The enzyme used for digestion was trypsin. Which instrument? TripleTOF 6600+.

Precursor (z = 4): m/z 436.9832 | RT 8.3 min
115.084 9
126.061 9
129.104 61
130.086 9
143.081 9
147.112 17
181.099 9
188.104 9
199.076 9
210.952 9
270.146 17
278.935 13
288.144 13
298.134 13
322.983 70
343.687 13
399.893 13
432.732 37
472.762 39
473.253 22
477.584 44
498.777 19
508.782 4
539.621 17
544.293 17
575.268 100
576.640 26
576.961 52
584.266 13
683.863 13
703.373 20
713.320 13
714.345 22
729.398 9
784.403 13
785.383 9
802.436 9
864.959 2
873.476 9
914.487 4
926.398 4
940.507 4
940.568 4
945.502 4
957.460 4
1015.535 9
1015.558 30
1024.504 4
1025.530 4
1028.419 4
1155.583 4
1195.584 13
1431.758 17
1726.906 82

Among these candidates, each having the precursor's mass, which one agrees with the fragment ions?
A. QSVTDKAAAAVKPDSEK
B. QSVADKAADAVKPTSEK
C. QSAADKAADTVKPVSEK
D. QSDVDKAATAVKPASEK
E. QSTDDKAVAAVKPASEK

Chosen: A (QSVTDKAAAAVKPDSEK). Series b and y, matched ions: 9 for A, 4 for B, 2 for C, 2 for D and 2 for E.

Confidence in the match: 99%
Fragment annotation: [(129.104, "y1-H2O"), (130.086, "y1-NH3"), (147.112, "y1"), (188.104, "a2"), (298.134, "b3-NH3"), (432.732, "p-NH3 4+"), (472.762, "y9 2+"), (477.584, "y14 3+"), (539.621, "y16 3+"), (575.268, "y5"), (703.373, "y6"), (802.436, "y7"), (873.476, "y8"), (1015.535, "y10"), (1025.530, "b11-NH3")]